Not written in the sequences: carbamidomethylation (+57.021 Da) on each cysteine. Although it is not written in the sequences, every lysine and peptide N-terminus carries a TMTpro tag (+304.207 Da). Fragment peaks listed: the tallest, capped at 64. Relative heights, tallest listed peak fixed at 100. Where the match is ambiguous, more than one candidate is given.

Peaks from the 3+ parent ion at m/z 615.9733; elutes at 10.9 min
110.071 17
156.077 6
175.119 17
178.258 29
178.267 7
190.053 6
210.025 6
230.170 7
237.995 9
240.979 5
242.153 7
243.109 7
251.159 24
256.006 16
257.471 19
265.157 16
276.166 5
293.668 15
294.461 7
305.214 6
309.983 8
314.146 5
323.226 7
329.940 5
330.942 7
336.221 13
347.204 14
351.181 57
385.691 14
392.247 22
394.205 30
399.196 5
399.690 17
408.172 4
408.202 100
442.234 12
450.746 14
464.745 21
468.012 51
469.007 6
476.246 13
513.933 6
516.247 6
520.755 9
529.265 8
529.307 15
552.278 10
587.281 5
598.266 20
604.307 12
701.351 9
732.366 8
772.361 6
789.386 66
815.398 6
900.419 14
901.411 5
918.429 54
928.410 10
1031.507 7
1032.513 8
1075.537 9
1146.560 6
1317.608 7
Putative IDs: {"SHGDNLEGQQEATR": "99%"}
Mods: only the fixed ones
Elemental formula: C68[13C]7H121N23[15N]2O29
Mass error: +2.3 ppm
Explained intensity: 59%
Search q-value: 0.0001
Protein match: Transforming, acidic coiled-coil containing protein 2 (Tacc2, E9Q8T1)
Taxon: Mus musculus
Residues the ladder does not order: none
Assigned peaks: b5 2+ (408.202); y7 (789.386); b4 2+ (351.181); y8 (918.429); b1 (392.247); b6 2+ (464.745); b5-NH3 2+ (399.690); y1 (175.119); imm(H) (110.071); b2 2+ (265.157); b2 (529.307); b3 2+ (293.668); y8-H2O (900.419); y3 (347.204); y4 (476.246); y5 (604.307); b7-NH3 2+ (520.755); b4 (701.351); y9 isotope (1032.513); y6 (732.366); b7 2+ (529.265); y12 (1317.608); y9 (1031.507); y7-NH3 (772.361); b5 (815.398); intact tag (305.214); y2 (276.166); b5-H2O 2+ (399.196); int(GQQ) (314.146); y5-NH3 (587.281)

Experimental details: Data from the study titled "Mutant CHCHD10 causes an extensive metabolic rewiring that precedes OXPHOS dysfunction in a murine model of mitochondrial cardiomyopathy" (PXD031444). The sample was taken from Mus musculus. Sample conditions: material: heart. Enzymatic digestion was performed using trypsin. Note that the data were acquired on Orbitrap Fusion Lumos with HCD fragmentation.